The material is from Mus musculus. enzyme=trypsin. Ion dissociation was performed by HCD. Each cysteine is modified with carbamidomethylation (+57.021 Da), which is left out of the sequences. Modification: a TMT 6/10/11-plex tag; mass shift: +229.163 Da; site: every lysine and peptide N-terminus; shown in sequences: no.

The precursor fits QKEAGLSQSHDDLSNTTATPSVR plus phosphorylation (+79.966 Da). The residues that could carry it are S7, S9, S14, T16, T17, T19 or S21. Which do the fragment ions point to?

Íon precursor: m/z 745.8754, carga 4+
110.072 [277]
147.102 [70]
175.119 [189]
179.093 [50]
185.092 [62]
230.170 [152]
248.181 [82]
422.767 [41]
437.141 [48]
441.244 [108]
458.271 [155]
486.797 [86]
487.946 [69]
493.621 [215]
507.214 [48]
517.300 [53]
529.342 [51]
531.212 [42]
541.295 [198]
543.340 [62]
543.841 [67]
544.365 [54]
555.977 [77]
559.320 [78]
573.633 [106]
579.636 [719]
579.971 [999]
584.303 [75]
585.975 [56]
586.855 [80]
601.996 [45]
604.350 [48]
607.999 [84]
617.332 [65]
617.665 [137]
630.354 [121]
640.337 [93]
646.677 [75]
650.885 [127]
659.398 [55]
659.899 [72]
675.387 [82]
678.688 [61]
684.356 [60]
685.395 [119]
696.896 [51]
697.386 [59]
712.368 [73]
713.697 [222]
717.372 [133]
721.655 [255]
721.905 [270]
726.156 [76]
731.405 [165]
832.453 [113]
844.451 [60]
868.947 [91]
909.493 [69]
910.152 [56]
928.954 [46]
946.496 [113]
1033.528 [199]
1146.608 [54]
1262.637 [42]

On the basis of b7^2+ at 586.855 and b8^2+ at 650.885, the site that fits is S9, not S7. On the basis of y10 at 1033.528 and y11 at 1146.608, the site that fits is S9, not S14. A fit to y8 at 832.453, y9 at 946.496 and y10 at 1033.528 is obtained with S9 and not with T16. Modified at S9: QKEAGLSQS(+79.97)HDDLSNTTATPSVR.

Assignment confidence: fairly confident
Peak identities:
110.072 H immonium
175.119 y1
230.170 tag ion
422.767 b3^2+
441.244 y4-NH3
458.271 y4
486.797 b5^2+
543.340 b6^2+
543.841 b6^2+ 13C
559.320 y5
586.855 b7^2+
630.354 y6
650.885 b8^2+
685.395 b9-H3PO4^2+
731.405 y7
832.453 y8
868.947 b12-H3PO4^2+
946.496 y9
1033.528 y10
1146.608 y11